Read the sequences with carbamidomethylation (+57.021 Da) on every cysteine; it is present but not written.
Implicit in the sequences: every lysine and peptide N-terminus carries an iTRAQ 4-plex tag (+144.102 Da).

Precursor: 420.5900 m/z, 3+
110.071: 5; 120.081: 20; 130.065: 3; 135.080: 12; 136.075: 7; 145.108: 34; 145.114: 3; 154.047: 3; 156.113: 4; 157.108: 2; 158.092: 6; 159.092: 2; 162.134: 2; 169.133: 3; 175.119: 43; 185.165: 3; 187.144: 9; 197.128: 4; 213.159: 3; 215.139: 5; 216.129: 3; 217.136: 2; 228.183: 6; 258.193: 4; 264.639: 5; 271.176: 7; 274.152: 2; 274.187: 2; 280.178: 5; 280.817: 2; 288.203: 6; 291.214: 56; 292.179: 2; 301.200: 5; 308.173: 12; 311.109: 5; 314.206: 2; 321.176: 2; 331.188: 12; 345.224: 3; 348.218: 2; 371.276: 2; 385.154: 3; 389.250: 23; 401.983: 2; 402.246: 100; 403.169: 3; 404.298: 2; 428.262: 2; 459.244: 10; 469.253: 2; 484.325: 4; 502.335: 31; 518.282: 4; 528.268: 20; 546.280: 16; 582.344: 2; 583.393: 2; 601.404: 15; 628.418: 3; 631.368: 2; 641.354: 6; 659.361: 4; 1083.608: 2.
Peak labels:
  175.119 y1 +R
  288.203 y2 +I
  389.250 y3 +T
  502.335 y4 +L
  601.404 y5 +V
  331.188 b1 +W
  459.244 b2 +Q
  546.280 b3 +S
  659.361 b4 +L
  157.108 y1-H2O
  158.092 y1-NH3
  271.176 y2-NH3
  484.325 y4-H2O
  583.393 y5-H2O
  528.268 b3-H2O
  641.354 b4-H2O
  518.282 a3
  631.368 a4
  314.206 internal VLT
  159.092 W immonium
  145.108 tag ion
Top hit: WQSLVLTIR
P(correct): 99%
Mods: only the fixed ones
Monoisotopic mass: 1258.7519 Da
Share of listed intensity explained: 43%
Backbone bonds with an ion: 8 of 8
Source protein: CDK5 regulatory subunit-associated protein 3 (Cdk5rap3, Q99LM2)
Residues: 30-38
Taxon: Mus musculus
Residues whose order the peaks leave open: none

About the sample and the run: The biological material was derived from Mus musculus. Experimental condition: material: sperm; itraq mix: Cmtm4 knockout and wild type. The proteins were cleaved with trypsin. Instrument used: Q Exactive.